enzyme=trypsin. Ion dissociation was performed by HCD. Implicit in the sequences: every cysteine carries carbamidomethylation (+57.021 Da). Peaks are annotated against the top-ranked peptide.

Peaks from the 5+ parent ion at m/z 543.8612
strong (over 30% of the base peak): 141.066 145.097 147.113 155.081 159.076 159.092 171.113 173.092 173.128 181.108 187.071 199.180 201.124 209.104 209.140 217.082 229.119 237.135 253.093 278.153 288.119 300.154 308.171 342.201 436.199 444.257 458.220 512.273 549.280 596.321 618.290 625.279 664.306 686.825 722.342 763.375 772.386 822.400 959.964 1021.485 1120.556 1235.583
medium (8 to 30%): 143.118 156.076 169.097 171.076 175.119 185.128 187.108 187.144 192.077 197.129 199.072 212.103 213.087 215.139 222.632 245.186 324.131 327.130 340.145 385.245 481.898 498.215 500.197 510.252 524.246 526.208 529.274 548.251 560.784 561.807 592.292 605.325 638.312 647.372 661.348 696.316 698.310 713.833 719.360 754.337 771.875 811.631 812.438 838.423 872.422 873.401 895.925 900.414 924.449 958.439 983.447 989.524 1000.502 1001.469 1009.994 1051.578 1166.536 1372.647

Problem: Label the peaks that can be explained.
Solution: a2 at 145.097 | y1 at 147.113 | b2-18 at 155.081 | immonium W at 159.092 | b2 at 173.092 | y2 at 278.153 | b3 at 288.119 | AHV internal at 308.171 | AHD internal at 324.131 | MAH internal at 340.145 | y11^3+ at 458.220 | y12^3+ at 481.898 | y9^2+ at 560.784 | y4 at 592.292 | y10^2+ at 618.290 | y11^2+ at 686.825 | y12-17^2+ at 713.833 | y12^2+ at 722.342 | y13-17^2+ at 763.375 | y13^2+ at 771.875 | y14^2+ at 822.400 | y15^2+ at 895.925 | y16^2+ at 924.449 | y17^2+ at 959.964 | y18-18^2+ at 1000.502 | y8 at 1021.485 | y9 at 1120.556 | y10 at 1235.583 | y11 at 1372.647

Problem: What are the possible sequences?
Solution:
  ATDAMAHVAGFTVAHDVSARDWQMK	high

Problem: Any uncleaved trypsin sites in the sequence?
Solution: 1 (after R20).

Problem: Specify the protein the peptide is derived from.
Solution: Fumarylacetoacetate hydrolase domain containing 2A (FAHD2A, A0A5F5PJB5), residues 174 to 198.

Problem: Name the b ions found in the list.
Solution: b2 and b3.